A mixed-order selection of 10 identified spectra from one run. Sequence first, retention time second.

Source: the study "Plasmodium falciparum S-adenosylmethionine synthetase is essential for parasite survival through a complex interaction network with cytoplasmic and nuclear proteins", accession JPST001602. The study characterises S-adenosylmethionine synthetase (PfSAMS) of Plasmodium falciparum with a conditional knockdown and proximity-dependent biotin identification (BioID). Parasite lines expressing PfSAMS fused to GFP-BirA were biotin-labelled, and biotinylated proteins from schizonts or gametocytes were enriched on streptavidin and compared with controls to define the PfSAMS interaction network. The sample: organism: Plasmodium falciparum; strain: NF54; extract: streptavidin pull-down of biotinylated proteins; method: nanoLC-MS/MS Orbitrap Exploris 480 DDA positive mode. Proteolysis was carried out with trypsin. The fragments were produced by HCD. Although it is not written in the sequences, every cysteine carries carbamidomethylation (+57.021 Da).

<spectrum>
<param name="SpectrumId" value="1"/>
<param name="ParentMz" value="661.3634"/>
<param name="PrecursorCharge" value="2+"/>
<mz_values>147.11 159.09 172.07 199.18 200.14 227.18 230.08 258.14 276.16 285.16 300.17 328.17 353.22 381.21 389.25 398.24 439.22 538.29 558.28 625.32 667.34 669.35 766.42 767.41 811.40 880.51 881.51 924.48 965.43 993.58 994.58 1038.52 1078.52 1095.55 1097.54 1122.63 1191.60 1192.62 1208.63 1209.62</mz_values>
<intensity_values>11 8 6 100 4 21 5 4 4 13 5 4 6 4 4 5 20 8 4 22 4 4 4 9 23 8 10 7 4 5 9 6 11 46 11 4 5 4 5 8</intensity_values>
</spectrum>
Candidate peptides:
1. LIGNLWSVYEK, very strong, 99%
Peak identities:
m/z 147.11: y1
m/z 159.09: imm(W)
m/z 172.07: int GN
m/z 199.18: a2
m/z 227.18: b2
m/z 258.14: y2-18
m/z 276.16: y2
m/z 285.16: int IGN
m/z 300.17: int LW
m/z 381.21: b4-17
m/z 398.24: b4
m/z 439.22: y3
m/z 538.29: y4
m/z 625.32: y5
m/z 766.42: b7-18
m/z 767.41: b7-17
m/z 811.40: y6
m/z 924.48: y7
m/z 1038.52: y8
m/z 1078.52: y9-17
m/z 1095.55: y9
m/z 1191.60: y10-17
m/z 1208.63: y10
tR = 35.1 min

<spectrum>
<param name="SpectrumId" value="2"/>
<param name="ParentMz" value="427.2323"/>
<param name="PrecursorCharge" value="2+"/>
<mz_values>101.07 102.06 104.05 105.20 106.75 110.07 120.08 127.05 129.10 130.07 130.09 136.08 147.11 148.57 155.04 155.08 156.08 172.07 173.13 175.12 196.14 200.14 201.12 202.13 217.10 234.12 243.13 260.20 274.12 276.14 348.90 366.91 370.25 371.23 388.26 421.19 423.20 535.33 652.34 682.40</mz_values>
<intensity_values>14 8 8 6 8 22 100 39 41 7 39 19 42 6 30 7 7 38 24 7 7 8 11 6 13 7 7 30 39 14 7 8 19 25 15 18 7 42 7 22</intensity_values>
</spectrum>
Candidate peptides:
1. GNFFQIK, very strong, 99%
Peak identities:
m/z 101.07: imm(Q)
m/z 120.08: imm(F)
m/z 129.10: y1-18
m/z 130.09: y1-17
m/z 147.11: y1
m/z 155.04: b2-17
m/z 172.07: b2
m/z 260.20: y2
m/z 276.14: int FQ
m/z 370.25: y3-18
m/z 371.23: y3-17
m/z 388.26: y3
m/z 535.33: y4
m/z 682.40: y5
tR = 28.6 min

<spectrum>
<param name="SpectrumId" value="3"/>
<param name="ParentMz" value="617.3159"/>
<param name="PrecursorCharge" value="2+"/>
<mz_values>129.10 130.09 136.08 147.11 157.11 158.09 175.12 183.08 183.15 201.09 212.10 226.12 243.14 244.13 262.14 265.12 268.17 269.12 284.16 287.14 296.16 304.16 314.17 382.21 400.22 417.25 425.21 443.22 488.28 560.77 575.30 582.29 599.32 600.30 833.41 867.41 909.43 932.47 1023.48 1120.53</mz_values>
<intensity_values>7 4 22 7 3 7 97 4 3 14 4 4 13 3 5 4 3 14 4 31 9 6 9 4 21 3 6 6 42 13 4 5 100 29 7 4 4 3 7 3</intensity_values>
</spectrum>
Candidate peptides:
1. LPNQENLYDK, strong, 90%
Peak identities:
m/z 129.10: y1-18
m/z 130.09: y1-17
m/z 136.08: imm(Y)
m/z 147.11: y1
m/z 183.15: a2
m/z 244.13: y2-18
m/z 262.14: y2
m/z 425.21: y3
m/z 560.77: y9^2
m/z 582.29: b5
m/z 909.43: y7
m/z 1023.48: y8
m/z 1120.53: y9
tR = 20.3 min

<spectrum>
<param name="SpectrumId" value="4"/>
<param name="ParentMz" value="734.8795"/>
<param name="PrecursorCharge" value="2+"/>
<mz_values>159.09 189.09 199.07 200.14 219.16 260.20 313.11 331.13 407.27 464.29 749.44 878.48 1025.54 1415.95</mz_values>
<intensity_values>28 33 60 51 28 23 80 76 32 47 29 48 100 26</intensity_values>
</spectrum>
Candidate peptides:
1. DTNIFEWVGFIK, very strong, 99%
Peak identities:
m/z 159.09: imm(W)
m/z 189.09: a2
m/z 199.07: b2-18
m/z 260.20: y2
m/z 313.11: b3-18
m/z 331.13: b3
m/z 407.27: y3
m/z 464.29: y4
m/z 749.44: y6
m/z 878.48: y7
m/z 1025.54: y8
tR = 46.7 min

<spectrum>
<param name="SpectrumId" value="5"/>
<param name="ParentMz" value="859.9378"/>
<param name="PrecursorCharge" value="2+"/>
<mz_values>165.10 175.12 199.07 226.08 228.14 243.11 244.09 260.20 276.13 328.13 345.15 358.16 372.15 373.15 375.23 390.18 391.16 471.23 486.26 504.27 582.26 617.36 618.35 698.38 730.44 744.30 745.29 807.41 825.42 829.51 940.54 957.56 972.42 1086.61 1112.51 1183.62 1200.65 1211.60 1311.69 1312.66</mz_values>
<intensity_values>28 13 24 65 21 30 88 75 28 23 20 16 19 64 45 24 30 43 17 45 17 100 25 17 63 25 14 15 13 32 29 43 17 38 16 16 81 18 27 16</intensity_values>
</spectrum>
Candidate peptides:
1. ENFQNEQVILEDIK, very strong, 99%
Peak identities:
m/z 226.08: b2-18
m/z 228.14: int QV
m/z 243.11: int QN
m/z 244.09: b2
m/z 260.20: y2
m/z 276.13: int FQ
m/z 358.16: int LED
m/z 372.15: int QNE
m/z 373.15: b3-18
m/z 375.23: y3
m/z 390.18: int NFQ
m/z 391.16: b3
m/z 486.26: y4-18
m/z 504.27: y4
m/z 617.36: y5
m/z 730.44: y6
m/z 744.30: b6-18
m/z 829.51: y7
m/z 940.54: y8-17
m/z 957.56: y8
m/z 972.42: b8-17
m/z 1086.61: y9
m/z 1183.62: y10-17
m/z 1200.65: y10
m/z 1311.69: y11-17
tR = 32.3 min

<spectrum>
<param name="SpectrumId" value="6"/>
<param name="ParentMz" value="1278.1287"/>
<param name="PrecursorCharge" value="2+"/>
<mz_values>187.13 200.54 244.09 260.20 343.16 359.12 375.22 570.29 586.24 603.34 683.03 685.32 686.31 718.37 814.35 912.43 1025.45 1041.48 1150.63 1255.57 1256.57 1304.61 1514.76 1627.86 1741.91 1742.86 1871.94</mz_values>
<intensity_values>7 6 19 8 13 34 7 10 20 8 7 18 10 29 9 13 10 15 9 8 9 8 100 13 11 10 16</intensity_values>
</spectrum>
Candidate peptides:
1. NEDLNVENLPLEENTIDIDDIK, very strong, 99%
Peak identities:
m/z 244.09: b2
m/z 260.20: y2
m/z 343.16: int DLN
m/z 359.12: b3
m/z 375.22: y3
m/z 586.24: b5
m/z 603.34: y5
m/z 685.32: b6
m/z 718.37: y6
m/z 814.35: b7
m/z 1041.48: b9
m/z 1304.61: y11
m/z 1514.76: y13
m/z 1627.86: y14
m/z 1741.91: y15
tR = 37.7 min

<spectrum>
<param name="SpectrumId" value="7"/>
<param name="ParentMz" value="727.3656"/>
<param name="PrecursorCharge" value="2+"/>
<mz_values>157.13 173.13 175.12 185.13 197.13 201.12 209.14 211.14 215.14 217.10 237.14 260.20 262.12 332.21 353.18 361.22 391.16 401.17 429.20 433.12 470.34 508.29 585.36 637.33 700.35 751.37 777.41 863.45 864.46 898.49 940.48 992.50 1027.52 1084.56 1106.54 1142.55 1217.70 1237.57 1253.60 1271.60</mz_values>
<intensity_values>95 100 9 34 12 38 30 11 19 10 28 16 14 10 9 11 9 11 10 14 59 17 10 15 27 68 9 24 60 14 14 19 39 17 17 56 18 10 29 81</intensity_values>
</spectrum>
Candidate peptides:
1. SIFNEYDDPILK, very strong, 99%
Peak identities:
m/z 173.13: a2
m/z 201.12: b2
m/z 260.20: y2
m/z 391.16: int FNE
m/z 470.34: y4
m/z 585.36: y5
m/z 863.45: y7
m/z 992.50: y8
m/z 1106.54: y9
m/z 1253.60: y10
tR = 34.4 min

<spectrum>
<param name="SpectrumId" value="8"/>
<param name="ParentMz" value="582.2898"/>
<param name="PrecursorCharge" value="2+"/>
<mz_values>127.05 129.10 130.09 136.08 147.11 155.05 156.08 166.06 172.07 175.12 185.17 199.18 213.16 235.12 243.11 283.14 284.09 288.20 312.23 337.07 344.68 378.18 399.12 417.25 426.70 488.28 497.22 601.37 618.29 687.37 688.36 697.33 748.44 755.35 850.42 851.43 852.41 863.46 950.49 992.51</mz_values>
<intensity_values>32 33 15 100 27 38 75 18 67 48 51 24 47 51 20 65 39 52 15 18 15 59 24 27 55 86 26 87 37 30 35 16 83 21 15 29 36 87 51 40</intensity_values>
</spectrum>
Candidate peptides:
1. GNEDFLAEIR, very strong, 99%
Peak identities:
m/z 155.05: b2-17
m/z 172.07: b2
m/z 175.12: y1
m/z 284.09: b3-17
m/z 288.20: y2
m/z 399.12: b4-17
m/z 417.25: y3
m/z 488.28: y4
m/z 601.37: y5
m/z 748.44: y6
m/z 863.46: y7
m/z 992.51: y8
tR = 31.1 min

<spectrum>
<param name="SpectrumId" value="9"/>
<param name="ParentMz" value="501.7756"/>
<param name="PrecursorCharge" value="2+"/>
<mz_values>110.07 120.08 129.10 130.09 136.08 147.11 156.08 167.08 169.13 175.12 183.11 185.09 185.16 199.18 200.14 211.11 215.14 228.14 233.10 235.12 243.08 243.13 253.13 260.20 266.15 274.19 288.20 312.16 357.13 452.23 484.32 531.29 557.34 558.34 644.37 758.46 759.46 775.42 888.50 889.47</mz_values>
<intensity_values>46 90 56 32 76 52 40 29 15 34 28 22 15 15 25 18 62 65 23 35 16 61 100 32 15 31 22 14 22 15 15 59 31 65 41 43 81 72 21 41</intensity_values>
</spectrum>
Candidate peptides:
1. LNMINEIR, very strong, 99%
Peak identities:
m/z 175.12: y1
m/z 200.14: a2
m/z 211.11: b2-17
m/z 228.14: b2
m/z 266.15: y4^2
m/z 288.20: y2
m/z 531.29: y4
m/z 644.37: y5
m/z 775.42: y6
tR = 27.1 min

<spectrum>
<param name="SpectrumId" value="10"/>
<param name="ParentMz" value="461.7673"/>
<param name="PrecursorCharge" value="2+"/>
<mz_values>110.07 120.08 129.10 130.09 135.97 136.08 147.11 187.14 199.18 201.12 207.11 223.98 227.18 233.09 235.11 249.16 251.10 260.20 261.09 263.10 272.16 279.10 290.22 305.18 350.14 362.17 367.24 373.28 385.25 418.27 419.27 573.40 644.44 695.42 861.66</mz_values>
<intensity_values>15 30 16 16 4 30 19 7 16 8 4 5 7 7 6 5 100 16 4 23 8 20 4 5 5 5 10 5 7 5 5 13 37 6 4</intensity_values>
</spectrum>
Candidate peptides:
1. DYALSLLK, very strong, 99%
Peak identities:
m/z 129.10: y1-18
m/z 130.09: y1-17
m/z 136.08: imm(Y)
m/z 147.11: y1
m/z 199.18: int LL-28
m/z 201.12: int LS
m/z 207.11: int YA-28
m/z 227.18: int LL
m/z 235.11: int YA
m/z 251.10: a2
m/z 260.20: y2
m/z 261.09: b2-18
m/z 272.16: int ALS
m/z 279.10: b2
m/z 350.14: b3
m/z 373.28: y3
m/z 385.25: int ALSL
m/z 573.40: y5
m/z 644.44: y6
tR = 32.8 min